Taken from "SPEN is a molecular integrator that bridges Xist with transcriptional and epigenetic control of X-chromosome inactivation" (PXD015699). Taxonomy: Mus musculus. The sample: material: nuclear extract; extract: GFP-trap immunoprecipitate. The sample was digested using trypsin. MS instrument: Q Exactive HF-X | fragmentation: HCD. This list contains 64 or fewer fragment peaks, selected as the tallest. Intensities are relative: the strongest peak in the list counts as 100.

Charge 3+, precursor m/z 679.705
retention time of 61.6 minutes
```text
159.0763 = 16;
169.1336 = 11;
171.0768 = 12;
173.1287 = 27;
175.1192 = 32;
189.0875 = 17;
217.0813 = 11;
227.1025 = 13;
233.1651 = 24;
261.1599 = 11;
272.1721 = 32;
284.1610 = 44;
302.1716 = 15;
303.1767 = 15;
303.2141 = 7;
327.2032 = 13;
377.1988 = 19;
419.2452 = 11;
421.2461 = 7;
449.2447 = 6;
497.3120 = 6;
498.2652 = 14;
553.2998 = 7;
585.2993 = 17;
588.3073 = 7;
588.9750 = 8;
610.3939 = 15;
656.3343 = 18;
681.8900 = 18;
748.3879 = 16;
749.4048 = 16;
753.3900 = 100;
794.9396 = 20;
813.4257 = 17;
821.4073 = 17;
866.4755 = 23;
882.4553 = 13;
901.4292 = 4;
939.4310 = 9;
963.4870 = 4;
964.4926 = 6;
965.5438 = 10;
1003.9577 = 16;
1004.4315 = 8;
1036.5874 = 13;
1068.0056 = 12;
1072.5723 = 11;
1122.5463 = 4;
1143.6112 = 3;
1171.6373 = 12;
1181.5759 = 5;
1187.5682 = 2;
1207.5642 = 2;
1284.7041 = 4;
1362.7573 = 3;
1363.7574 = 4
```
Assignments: y7 (753.3900), b3-H2O (284.1610), y1 (175.1192), y2 (272.1721), int LF-CO (233.1651), y8 (866.4755), y15^2+ (794.9396), y7^2+ (377.1988), y6 (656.3343), y13^2+ (681.8900), b2 (189.0875), y5 (585.2993), int AS (159.0763), int PTKAVL (610.3939), b3 (302.1716), y4 (498.2652), int PE (227.1025), y10 (1036.5874), int PTK (327.2032), b2-H2O (171.0768), b11 (1171.6373), b10 (1072.5723), int LF (261.1599), y9 (965.5438), a4 (421.2461), int PEPTK (553.2998), int PTKAV (497.3120), b4 (449.2447), b13-H2O (1363.7574)
Likeliest peptide: STLFPEPTKAVLPASPEPR
Conf.: 99%
Could also be: nothing close
PTMs: none | Formula: C93H149N23O28 | Monoisotopic mass: 2036.0942 Da | Bonds covered: 13 of 18 | Residues the ladder does not order: S1-T2, P5-E6, P7-K9, P16-E17